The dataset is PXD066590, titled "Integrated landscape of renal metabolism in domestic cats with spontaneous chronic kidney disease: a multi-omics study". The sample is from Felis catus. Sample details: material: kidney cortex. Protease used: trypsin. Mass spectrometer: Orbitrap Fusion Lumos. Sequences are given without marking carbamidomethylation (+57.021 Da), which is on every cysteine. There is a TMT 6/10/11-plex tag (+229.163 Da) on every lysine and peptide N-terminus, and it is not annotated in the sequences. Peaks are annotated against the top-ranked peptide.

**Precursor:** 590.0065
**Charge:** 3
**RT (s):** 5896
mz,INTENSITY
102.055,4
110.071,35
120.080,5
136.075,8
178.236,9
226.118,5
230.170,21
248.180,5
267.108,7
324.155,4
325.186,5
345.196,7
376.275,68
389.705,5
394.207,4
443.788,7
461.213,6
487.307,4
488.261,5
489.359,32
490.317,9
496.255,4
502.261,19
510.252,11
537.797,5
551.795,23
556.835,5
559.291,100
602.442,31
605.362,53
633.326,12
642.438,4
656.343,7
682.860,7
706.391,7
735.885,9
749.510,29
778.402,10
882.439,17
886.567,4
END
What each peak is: 376.28 y1 | 489.36 y2 | 602.44 y3 | 749.51 y4 | 886.57 y5 | 443.79 y5++ | 556.84 y7++ | 605.36 y8++ | 345.20 b1 | 559.29 b3 | 656.34 b4 | 882.44 b6 | 510.25 b7++ | 267.11 int(EH) | 324.16 int(PPE) | 461.21 int(PPEH) | 102.06 imm. E | 110.07 imm. H | 120.08 imm. F | 230.17 intact tag
Shortlist:
1. DVDPPEHFILK 99%
Formula: C77[13C]8H132N16[15N]2O22
Calculated mass: 1766.9973 Da
Error: +0.2 ppm
Protein: Arginase (ARG2, A0ABI7YR48)
Protein's organism: Felis catus